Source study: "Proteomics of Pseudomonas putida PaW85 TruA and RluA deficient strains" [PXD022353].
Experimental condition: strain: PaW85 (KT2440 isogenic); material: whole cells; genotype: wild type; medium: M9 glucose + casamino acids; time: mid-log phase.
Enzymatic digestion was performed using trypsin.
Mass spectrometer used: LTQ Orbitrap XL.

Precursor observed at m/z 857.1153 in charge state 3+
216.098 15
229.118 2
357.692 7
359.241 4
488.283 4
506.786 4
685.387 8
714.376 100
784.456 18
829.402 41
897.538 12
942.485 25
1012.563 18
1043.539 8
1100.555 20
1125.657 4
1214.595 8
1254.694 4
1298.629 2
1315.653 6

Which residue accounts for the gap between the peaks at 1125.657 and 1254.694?
It works out to 129.037, which fits glutamate (E) (residue mass 129.043).

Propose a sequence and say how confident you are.
* TNLDKLVIDLETNGTLDPEEAIR | confident

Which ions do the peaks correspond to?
{"y3": 359.241, "y4": 488.283, "y6": 714.376, "y6++": 357.692, "y7": 829.402, "y8": 942.485, "y9": 1043.539, "y10": 1100.555, "y11": 1214.595, "y12": 1315.653, "b2": 216.098, "b6": 685.387, "b7": 784.456, "b8": 897.538, "b9": 1012.563, "b9++": 506.786, "b10": 1125.657, "b11": 1254.694, "y12-NH3": 1298.629, "LD internal": 229.118}

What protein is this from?
DNA-directed RNA polymerase subunit alpha (rpoA, Q88QL1), residues 195 to 217.

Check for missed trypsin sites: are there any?
Cleavage was missed after K5, for a total of 1.

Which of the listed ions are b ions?
b2, b6, b7, b8, b9, b10 and b11.